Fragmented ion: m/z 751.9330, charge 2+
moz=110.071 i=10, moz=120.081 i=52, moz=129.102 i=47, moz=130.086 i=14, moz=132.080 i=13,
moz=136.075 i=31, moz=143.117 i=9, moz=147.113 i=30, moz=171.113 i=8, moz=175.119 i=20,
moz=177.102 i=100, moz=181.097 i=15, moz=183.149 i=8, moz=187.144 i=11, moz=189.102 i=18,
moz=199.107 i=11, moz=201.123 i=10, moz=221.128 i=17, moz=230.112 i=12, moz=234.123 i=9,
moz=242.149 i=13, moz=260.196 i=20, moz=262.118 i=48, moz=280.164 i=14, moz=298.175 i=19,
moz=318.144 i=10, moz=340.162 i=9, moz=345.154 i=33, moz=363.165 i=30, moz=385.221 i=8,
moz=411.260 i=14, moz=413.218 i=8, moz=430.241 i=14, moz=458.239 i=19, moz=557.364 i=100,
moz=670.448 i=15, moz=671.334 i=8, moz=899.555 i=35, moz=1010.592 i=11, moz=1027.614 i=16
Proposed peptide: [Carbamidomethyl]-FGTLQTQIPTVIK [70%]; or another sequence or form [30%]
Observed mass: 1501.851 Da
Ion assignments:
557.364: y5
177.102: a1
120.081: immonium F
262.118: b2
129.102: y1-H2O
899.555: y8
345.154: b3-H2O
363.165: b3
147.113: y1
260.196: y2
298.175: PTV internal
458.239: b4-H2O
1027.614: y9
181.097: PT-H2O internal
670.448: y6
130.086: y1-NH3
280.164: PTV-H2O internal
411.260: IPTV internal
242.149: LQ internal
230.112: QT internal
199.107: PT internal
1010.592: y9-NH3
201.123: TV internal
234.123: a2
171.113: PT-CO internal

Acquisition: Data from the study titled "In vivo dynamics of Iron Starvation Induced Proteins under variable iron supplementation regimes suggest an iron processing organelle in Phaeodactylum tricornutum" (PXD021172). The sample under study is from Phaeodactylum tricornutum. Sample conditions: material: cells. Digestion of the proteins employed trypsin. Mass spectrometer used: Q Exactive Plus.